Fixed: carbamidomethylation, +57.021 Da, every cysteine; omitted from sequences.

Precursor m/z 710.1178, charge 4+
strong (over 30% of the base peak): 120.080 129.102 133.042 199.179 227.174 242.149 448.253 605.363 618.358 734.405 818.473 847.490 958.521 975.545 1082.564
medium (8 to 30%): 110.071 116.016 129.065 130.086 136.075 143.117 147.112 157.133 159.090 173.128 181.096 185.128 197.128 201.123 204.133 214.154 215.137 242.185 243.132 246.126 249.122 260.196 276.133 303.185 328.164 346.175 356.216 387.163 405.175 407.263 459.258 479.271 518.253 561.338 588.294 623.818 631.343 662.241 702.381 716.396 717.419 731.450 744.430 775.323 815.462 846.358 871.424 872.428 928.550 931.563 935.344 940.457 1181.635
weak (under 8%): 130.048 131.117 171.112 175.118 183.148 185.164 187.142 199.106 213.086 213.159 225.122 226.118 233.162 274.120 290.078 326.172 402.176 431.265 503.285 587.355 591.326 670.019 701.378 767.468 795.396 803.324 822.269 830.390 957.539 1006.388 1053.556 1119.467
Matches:
  LLEFQLALKDCEECIQLEPTFIK	99%
Formula: C128H205N29O39S2; Precursor mass error: +1.1 ppm; Explained intensity: 62%; Bond coverage: 15 of 22; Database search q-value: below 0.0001; Protein's organism: Homo sapiens; Order not fixed by the main ion series: K9-E13, C14-I15, P19-T20
Annotated peaks:
* 605.36 = y5
* 199.18 = a2
* 847.49 = y7
* 120.08 = imm(F)
* 227.17 = b2
* 129.10 = y1-H2O
* 133.04 = imm(C(cam))
* 734.41 = y6
* 242.15 = int(QL)
* 958.52 = y8-NH3
* 975.55 = y8
* 147.11 = y1
* 356.22 = b3
* 716.40 = y6-H2O
* 346.18 = int(PTF)
* 815.46 = b7
* 631.34 = b5
* 276.13 = int(FQ)
* 243.13 = int(LE)
* 214.15 = int(QL-CO)
* 407.26 = y3
* 479.27 = y8-H2O^2+
* 387.16 = int(EFQ-H2O)
* 260.20 = y2
* 744.43 = b6
* 130.09 = y1-NH3
* 204.13 = y3^2+
* 246.13 = int(CI-CO)
* 328.16 = int(PTF-H2O)
* 215.14 = int(LE-CO)
* 303.19 = y5^2+
* 405.18 = int(EFQ)
* 185.13 = int(LA)
* 928.55 = b8
* 459.26 = int(PTFI)
* 157.13 = int(LA-CO)
* 181.10 = int(PT-H2O)
* 249.12 = int(TF)
* 242.19 = y2-H2O
* 225.12 = int(LE-H2O)
* 290.08 = int(CE)
* 199.11 = int(PT)
* 503.29 = b4
* 587.36 = y5-H2O
* 957.54 = y8-H2O
* 171.11 = int(PT-CO)
* 795.40 = b13^2+
* 402.18 = int(CIQ)
* 274.12 = int(CI)

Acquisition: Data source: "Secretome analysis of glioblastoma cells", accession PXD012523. Sample origin: Homo sapiens. Conditions of this sample: strain: LN308 glioblastoma cell line; material: conditioned medium (secretome); medium: serum-free DMEM; extract: ethanol-precipitated proteins, tryptic digest. The digesting enzyme was trypsin. Fragmentation by HCD; spectra measured on Q Exactive.